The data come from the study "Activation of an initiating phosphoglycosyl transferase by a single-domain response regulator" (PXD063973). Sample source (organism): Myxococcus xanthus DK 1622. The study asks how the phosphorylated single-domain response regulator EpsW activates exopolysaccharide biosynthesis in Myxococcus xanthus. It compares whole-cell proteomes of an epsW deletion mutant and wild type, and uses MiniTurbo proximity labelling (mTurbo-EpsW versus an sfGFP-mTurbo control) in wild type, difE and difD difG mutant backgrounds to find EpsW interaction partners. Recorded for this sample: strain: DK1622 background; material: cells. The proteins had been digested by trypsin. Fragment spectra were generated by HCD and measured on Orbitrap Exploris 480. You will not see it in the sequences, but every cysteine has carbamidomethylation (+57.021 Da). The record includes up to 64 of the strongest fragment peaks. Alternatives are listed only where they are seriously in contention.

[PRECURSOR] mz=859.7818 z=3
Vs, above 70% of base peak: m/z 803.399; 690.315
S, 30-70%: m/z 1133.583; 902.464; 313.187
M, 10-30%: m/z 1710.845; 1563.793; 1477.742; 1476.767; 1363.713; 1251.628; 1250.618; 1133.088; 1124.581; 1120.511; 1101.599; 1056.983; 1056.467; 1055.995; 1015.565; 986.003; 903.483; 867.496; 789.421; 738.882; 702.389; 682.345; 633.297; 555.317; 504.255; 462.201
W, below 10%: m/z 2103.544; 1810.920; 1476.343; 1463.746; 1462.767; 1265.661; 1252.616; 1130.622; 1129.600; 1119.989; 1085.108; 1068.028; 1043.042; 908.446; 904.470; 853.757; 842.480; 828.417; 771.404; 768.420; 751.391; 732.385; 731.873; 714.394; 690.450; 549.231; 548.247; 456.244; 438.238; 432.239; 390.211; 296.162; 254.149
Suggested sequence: NVVPGTSLVFSPSYNLVLGENGTGR (secure)
Mods: none
Chemical formula: C114H181N31O37
Calculated mass: 2576.3235 Da
Mass error: +0.0 ppm
Cleavages seen: 13 of 24
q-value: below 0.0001
From protein: Uncharacterized protein (MXAN_6198, Q1CZ44)
Species: Myxococcus xanthus
Measured neutral mass: 2576.324 Da
Residues the ladder does not order: N1-V3, P4-L8, P12-Y14, G22-R25
Annotated peaks: internal-VPG 254.149, b3-17 296.162, b3 313.187, y4 390.211, internal-PGTSL 456.244, internal-PSYN 462.201, y5 504.255, internal-PGTSLV 555.317, y6 633.297, y7 690.315, y14^2 738.882, b8-17 751.391, b8 768.420, y8 803.399, b9 867.496, y9 902.464, y10 1015.565, b11 1101.599, y22-17^2 1124.581, y11 1129.600, y22^2 1133.088, y22^2 isotope 1133.583, y14 1476.767, y15 1563.793, y16 1710.845